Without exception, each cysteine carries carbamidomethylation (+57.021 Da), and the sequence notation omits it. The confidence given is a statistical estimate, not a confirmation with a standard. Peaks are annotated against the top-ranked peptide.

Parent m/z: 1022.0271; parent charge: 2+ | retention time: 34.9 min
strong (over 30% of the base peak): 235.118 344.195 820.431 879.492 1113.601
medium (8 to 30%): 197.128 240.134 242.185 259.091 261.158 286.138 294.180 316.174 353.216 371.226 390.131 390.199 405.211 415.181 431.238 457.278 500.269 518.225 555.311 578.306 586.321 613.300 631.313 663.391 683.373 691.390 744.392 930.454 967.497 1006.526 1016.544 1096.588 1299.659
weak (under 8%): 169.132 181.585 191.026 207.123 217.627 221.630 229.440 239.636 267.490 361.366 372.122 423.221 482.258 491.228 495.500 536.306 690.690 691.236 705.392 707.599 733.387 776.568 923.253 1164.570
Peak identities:
169.132 int PV-CO
197.128 int PV
207.123 int PH-CO
235.118 int PH
242.185 b2
259.091 int EE
261.158 int FL
294.180 y2
344.195 int PVF
353.216 b3-H2O
371.226 b3
372.122 int EEM-H2O
390.131 int EEM
390.199 int FLE
405.211 y3-H2O
423.221 y3
431.238 int PHPV
457.278 int PVFL
482.258 b4-H2O
500.269 b4
518.225 int KEEM
536.306 y4
578.306 int PHPVF
586.321 int PVFLE
613.300 b5-H2O
631.313 b5
683.373 y5
691.390 int PHPVFL
733.387 int PVFLEF
744.392 b6
879.492 y7
930.454 b8
1016.544 y8
1113.601 y9
1164.570 b10
1299.659 y11
Match: LKEEMIADPHPVFLEFK (prob. 0.99)
Modifications: none | Formula: C96H147N21O26S | Monoisotopic mass: 2042.0547 Da | Intensity explained: 74% | Bond coverage: 12 of 16 | Source protein: Dehydrogenase, E1 component (Fjoh_2840, A5FG15) | Protein positions: 224-240 | Protein's organism: Flavobacterium johnsoniae | Neutral mass: 2042.040 Da | Stretches of unproven order: L1-K2, A7-D8, P11-V12, F16-K17

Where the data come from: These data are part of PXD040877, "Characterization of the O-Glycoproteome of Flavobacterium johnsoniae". Sample from Flavobacterium johnsoniae UW101. Experimental condition: strain: UW101; material: soluble fraction; extract: SDS-PAGE gel bands, trypsin digest. Peptides were generated by digestion with trypsin. Mass spectrometer used: Orbitrap Fusion Lumos.